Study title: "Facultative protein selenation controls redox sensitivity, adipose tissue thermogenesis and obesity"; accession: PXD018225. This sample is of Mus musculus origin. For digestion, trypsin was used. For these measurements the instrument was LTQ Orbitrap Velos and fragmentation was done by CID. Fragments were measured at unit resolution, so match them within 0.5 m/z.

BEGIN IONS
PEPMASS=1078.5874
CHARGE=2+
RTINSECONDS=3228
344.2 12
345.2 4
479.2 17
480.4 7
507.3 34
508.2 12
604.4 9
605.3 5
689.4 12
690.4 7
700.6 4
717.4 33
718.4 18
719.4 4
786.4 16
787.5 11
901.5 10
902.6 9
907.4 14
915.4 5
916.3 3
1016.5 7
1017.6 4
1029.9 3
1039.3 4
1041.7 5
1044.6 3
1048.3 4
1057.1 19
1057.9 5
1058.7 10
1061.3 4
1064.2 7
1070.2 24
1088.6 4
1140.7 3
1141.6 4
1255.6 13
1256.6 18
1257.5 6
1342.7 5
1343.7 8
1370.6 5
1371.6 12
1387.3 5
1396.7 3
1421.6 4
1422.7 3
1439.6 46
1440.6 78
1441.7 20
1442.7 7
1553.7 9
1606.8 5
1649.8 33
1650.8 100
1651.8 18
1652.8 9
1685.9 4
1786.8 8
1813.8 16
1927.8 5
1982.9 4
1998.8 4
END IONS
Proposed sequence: [TMT6plex]-NYPLPSPAATEGGSLTPVR [99%]
Chemical formula: C93[13C]4H155N24[15N]O30; Monoisotopic mass: 2155.1476 Da; Error: +5.9 ppm; Cleavages seen: 8 of 18; Protein match: Regulatory-associated protein of mTOR (Rptor, Q8K4Q0); Organism: Mus musculus
Matched peaks:
| m/z | ion |
|---|---|
| 344.2 | b1 |
| 479.2 | a2 |
| 507.3 | b2 |
| 508.2 | b2 isotope |
| 604.4 | b3 |
| 605.3 | b3 isotope |
| 689.4 | a4 |
| 717.4 | b4 |
| 718.4 | b4 isotope |
| 786.4 | y8 |
| 901.5 | b6 |
| 907.4 | y18^2 |
| 915.4 | y9 |
| 916.3 | y9 isotope |
| 1016.5 | y10 |
| 1017.6 | y10 isotope |
| 1141.6 | y12-NH3 |
| 1255.6 | y13 |
| 1370.6 | b11 |
| 1421.6 | y15-H2O |
| 1439.6 | y15 |
| 1553.7 | b14-H2O |
| 1649.8 | y17 |